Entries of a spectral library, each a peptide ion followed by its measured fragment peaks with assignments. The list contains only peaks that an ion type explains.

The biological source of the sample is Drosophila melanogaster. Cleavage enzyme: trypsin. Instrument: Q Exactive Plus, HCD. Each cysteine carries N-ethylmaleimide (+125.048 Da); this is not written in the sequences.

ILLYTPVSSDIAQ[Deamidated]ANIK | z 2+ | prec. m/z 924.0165
(1243.654 100.0) y12
(227.176 48.4) b2
(1344.702 25.6) y13
(199.181 22.6) a2
(340.259 21.4) b3
(1507.759 18.6) y14
(129.102 18.1) y1-H2O
(136.076 16.7) imm. Y
(1047.534 15.8) y10
(622.331 14.6) y12²⁺
(360.192 13.1) LYT-H2O internal
(201.124 11.7) DI-CO internal
(491.287 11.2) LLYT internal
(672.855 9.7) y13²⁺
(277.155 9.5) LY internal
(586.360 9.5) b5-H2O
(378.203 9.0) LYT internal
(197.129 8.2) PV internal
(147.113 7.4) y1
(169.134 7.0) PV-CO internal
(249.160 6.6) LY-CO internal
(445.278 6.6) y4
(390.239 6.2) LLY internal
(265.118 6.1) YT internal
(645.356 5.7) y6
(915.008 5.6) precursor-H2O²⁺
(475.329 5.6) a4
(758.440 5.4) y7
(960.503 5.2) y9
(574.320 5.1) y5
(1620.844 5.1) y15
(604.372 4.7) b5
(576.376 4.7) a5
(228.135 4.6) NI internal
(663.850 4.6) y13-H2O²⁺
(200.140 4.0) NI-CO internal
(503.323 3.9) b4
(130.086 3.9) y1-NH3
(185.129 3.8) IA internal
(745.383 3.8) y14-H2O²⁺
(801.922 3.7) y15-H2O²⁺
(229.119 3.4) DI internal
Estimated confidence: 0.90